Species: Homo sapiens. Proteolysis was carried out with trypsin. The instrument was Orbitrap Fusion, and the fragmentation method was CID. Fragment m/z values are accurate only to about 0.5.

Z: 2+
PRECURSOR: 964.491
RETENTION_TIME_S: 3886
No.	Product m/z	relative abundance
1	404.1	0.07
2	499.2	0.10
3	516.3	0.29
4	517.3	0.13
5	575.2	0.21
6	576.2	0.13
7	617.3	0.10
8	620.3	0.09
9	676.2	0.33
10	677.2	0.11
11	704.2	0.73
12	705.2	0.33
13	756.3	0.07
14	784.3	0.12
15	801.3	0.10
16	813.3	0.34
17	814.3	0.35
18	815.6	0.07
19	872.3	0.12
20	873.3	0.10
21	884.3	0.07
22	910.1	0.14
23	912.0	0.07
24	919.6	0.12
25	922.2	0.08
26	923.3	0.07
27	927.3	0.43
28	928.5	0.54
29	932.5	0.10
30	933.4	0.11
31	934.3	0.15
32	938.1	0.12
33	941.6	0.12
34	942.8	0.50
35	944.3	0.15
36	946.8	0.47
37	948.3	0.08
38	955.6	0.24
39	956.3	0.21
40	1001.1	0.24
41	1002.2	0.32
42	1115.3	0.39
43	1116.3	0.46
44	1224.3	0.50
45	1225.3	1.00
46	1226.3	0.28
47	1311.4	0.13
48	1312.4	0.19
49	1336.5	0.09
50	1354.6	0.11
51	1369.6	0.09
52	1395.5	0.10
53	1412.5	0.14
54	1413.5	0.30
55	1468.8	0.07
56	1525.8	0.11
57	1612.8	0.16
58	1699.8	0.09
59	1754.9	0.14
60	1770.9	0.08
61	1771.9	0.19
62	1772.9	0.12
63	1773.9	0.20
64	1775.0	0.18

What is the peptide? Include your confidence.
(tmt)-SSGNEPAENPVTPMLR (99%)

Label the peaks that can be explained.
b(2) (404.1); y(4)-NH3 (499.2); y(4) (516.3); y(4) isotope (517.3); b(4) (575.2); y(5) (617.3); a(5) (676.2); b(5) (704.2); b(5) isotope (705.2); b(6)-NH3 (784.3); b(6) (801.3); y(7) (813.3); b(7) (872.3); y(8) (927.3); precursor-H2O++ (955.6); b(8) (1001.1); b(9) (1115.3); y(11) (1224.3); b(11) (1311.4); y(12)-NH3 (1336.5); b(12)-NH3 (1395.5); b(12) (1412.5)

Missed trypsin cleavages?
The peptide contains none.

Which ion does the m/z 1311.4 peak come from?
The peak at m/z 1311.4 belongs to b(11), i.e. the first 11 residues (SSGNEPAENPV), charge 1+.